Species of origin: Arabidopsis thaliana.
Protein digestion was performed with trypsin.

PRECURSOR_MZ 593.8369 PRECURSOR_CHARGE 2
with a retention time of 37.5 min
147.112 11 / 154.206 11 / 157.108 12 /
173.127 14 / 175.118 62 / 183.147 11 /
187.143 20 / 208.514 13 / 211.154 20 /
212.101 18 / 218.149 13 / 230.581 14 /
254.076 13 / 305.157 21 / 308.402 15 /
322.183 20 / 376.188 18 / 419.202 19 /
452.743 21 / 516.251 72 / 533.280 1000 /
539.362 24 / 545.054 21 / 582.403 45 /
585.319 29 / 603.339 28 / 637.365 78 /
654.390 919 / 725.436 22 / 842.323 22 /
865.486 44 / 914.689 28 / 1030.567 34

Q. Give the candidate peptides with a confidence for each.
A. RVVALDPNFR (prob. 99%)

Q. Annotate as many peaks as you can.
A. 157.108 y_1-H2O, 175.118 y_1, 212.101 internal-PN, 305.157 y_2-NH3, 322.183 y_2, 419.202 y_3-NH3, 516.251 y_4-NH3, 533.280 y_4, 539.362 b_5, 585.319 p-NH3^2, 637.365 b_6-NH3, 654.390 b_6, 865.486 b_8, 1030.567 y_9

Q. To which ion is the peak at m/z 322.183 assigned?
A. You are looking at y_2 at m/z 322.183, which corresponds to the last 2 residues (FR), charge 1+.

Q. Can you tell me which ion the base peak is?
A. m/z 533.280 represents y_4, namely the last 4 residues (PNFR), charge 1+.

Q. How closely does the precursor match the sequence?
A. The error is -2.2 ppm, given a calculated m/z of 593.8382.

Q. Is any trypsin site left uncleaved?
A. 1 skipped, after R1.